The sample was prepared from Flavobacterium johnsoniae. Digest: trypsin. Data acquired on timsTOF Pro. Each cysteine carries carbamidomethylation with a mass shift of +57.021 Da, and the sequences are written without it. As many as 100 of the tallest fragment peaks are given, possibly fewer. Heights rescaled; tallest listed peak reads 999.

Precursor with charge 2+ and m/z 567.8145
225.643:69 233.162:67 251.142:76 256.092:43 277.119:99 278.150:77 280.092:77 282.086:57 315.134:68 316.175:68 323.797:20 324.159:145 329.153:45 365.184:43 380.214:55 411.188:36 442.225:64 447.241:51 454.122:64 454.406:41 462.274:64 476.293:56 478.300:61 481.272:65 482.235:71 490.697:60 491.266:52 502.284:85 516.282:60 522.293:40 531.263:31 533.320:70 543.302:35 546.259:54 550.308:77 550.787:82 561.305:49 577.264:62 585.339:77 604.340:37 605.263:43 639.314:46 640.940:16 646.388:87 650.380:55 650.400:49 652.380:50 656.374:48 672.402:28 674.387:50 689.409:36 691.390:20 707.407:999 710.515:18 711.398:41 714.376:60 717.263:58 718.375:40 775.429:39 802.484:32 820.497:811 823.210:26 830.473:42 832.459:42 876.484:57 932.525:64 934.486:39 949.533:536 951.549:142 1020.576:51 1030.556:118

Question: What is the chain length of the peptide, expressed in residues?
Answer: Length: 11 residues.

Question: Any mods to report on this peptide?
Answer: None to report.

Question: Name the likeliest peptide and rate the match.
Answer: NAEIGTAFLAK
Estimated probability: 99%

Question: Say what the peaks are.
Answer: 707.41 y(7), 820.50 y(8), 949.53 y(9), 502.28 y(10)-NH3^2, 315.13 b(3), 932.53 y(9)-NH3, 478.30 y(4), 650.38 y(6), 1020.58 y(10), 639.31 b(7)-H2O, 411.19 b(4)-NH3, 689.41 y(7)-H2O, 802.48 y(8)-H2O

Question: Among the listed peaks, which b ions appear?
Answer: b3.

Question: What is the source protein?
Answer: Peptidyl-prolyl cis-trans isomerase (Fjoh_3911, A5FCZ3), residues 83 to 93.